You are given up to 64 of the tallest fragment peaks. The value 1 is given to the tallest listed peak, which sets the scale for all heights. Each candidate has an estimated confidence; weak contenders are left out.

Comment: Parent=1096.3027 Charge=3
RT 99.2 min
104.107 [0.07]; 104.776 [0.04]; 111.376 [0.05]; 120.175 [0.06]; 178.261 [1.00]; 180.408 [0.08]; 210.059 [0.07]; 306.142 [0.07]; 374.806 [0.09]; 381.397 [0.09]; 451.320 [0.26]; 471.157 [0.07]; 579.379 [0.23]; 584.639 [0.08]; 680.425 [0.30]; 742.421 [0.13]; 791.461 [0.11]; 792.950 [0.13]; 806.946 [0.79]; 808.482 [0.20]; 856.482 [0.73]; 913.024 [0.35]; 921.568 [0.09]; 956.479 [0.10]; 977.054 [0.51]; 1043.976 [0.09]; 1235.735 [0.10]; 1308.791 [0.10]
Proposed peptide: [+304.2071]-LTPRPTAAELEEVLQVNSLIQTQK[+304.2071], probability 90%
Molecular formula: C133[13C]14H250N34[15N]4O45
Calculated monoisotopic mass: 3285.8793 Da
Precursor error: +2.1 ppm
Cleavages seen: 11 of 23
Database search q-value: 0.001
Neutral mass: 3285.886 Da
Order taken from the database: L1-E11, N17-L19
Fragment ions: y1 = 451.320, y2 = 579.379, y3 = 680.425, y4 = 808.482, y5 = 921.568, y8 = 1235.735, b11²⁺ = 742.421, b12²⁺ = 806.946, b13²⁺ = 856.482, b14²⁺ = 913.024, b15²⁺ = 977.054, y4-NH3 = 791.461

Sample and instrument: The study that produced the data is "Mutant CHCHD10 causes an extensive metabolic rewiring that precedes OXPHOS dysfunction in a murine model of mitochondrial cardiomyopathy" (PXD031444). Sample: Mus musculus. Conditions of this sample: material: heart. The digesting enzyme was trypsin. Fragmentation: HCD; instrument: Orbitrap Fusion Lumos.